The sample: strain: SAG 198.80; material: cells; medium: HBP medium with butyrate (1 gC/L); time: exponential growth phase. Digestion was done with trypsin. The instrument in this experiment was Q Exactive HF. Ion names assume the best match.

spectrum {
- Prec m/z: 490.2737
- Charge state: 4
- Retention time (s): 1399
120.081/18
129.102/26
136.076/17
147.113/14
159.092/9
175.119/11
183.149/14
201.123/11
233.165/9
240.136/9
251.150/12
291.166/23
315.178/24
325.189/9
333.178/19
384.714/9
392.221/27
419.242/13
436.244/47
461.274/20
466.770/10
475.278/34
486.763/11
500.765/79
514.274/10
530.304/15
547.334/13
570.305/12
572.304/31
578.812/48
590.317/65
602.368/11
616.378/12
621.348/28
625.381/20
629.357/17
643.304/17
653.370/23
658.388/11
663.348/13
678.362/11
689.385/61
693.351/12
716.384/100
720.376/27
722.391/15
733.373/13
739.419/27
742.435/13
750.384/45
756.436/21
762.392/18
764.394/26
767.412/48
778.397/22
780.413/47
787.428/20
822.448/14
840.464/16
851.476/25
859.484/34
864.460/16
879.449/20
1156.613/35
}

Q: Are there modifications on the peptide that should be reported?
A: Modifications to report: none.

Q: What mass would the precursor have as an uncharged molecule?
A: 1957.066 Da [(m/z − 1.00728) × 4].

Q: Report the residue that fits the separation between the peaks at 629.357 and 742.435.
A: A residue mass of 113.084, that of leucine or isoleucine (L/I), matches the observed gap of 113.078.

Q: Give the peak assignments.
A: y1-H2O 129.102 | y1 147.113 | b2 251.150 | b7 3+ 291.166 | b5 2+ 315.178 | y3 333.178 | b7 2+ 436.244 | y4 461.274 | b8 2+ 500.765 | b10-NH3 2+ 570.305 | y5-H2O 572.304 | b10 2+ 578.812 | y5 590.317 | b5 629.357 | y6 689.385 | b6 742.435 | b15-NH3 2+ 840.464 | y8 859.484 | b10 1156.613

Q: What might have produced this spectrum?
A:
- HILHQLEEVGLVEKADK - 99%

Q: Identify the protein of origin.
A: Small ribosomal subunit protein eS19 (PPAR00522_LOCUS6168, A0A7S0UYS0, Polytomella parva), residues 106 to 122.

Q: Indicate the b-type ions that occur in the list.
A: b2, b5, b6, b7, b8 and b10.